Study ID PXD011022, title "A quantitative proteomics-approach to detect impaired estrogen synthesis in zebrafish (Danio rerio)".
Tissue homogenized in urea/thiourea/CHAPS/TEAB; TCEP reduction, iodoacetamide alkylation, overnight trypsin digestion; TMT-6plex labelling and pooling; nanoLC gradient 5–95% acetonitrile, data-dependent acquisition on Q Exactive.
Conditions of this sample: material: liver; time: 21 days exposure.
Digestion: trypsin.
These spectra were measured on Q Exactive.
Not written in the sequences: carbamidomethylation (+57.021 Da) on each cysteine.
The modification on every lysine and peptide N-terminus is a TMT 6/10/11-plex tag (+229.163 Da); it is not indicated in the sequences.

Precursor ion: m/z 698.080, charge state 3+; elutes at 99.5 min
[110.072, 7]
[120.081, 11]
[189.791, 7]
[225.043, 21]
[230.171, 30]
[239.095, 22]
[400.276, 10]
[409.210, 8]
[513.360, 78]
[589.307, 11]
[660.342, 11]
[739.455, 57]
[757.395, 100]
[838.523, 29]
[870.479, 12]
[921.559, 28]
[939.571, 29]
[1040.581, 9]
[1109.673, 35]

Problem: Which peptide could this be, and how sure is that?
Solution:
#1 LGLPEVTLGILPAAGGTQR (very high, 99%)

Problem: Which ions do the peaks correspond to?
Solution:
mz,ion
589.307,y6+
660.342,y7+
757.395,y8+
870.479,y9+
1040.581,y11+
400.276,b2+
513.360,b3+
739.455,b5+
838.523,b6+
939.571,b7+
1109.673,b9+
921.559,b7-H2O+
230.171,whole tag

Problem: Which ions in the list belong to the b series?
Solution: b2, b3, b5, b6, b7 and b9.

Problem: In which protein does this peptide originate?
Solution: Peroxisomal bifunctional enzyme (ehhadh, Q6NYL3), residues 119 to 137.

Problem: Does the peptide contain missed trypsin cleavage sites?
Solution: Zero.

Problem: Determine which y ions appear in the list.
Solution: y6, y7, y8, y9 and y11.